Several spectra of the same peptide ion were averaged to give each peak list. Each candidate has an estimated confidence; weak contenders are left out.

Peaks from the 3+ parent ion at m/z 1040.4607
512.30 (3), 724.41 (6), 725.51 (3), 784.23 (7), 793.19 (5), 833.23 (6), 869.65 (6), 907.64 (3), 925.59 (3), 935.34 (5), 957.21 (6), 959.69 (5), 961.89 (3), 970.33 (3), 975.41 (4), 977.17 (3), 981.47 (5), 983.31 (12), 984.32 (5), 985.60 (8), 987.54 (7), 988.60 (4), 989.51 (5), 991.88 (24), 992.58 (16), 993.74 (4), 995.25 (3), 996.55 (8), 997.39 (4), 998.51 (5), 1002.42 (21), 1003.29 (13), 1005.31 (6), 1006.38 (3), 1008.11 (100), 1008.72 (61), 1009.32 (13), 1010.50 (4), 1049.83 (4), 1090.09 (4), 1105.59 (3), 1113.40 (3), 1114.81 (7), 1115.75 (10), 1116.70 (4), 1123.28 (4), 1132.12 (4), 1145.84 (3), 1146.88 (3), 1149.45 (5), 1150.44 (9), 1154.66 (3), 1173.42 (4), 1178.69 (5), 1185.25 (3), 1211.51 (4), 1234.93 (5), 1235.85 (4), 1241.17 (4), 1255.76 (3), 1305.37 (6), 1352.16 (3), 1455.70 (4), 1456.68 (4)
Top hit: GVMEHLEQQAQGFPEEFRDS[Phospho]PDVTHR, very strong, 99%
Modifications: phosphorylation on S20 | Chemical formula: C130H196N39O47PS | Order not shown by the fragments: G1-E4, H5-F13, P14-S20, P21-D22, V23-R26
Peaks accounted for: 512.30 [y4], 724.41 [y6], 725.51 [y6 13C], 985.60 [y17-H3PO4++], 1008.11 [prec-H3PO4+++], 1149.45 [b20-H3PO4++], 1211.51 [y10-H3PO4], 1255.76 [b22-H3PO4++], 1305.37 [b23-H3PO4++], 1352.16 [y22++], 1455.70 [b13], 1456.68 [b13 13C]

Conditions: The sample is from Plasmodium falciparum. Ions fragmented via CID. MS2 resolution: low (0.5 m/z tolerance).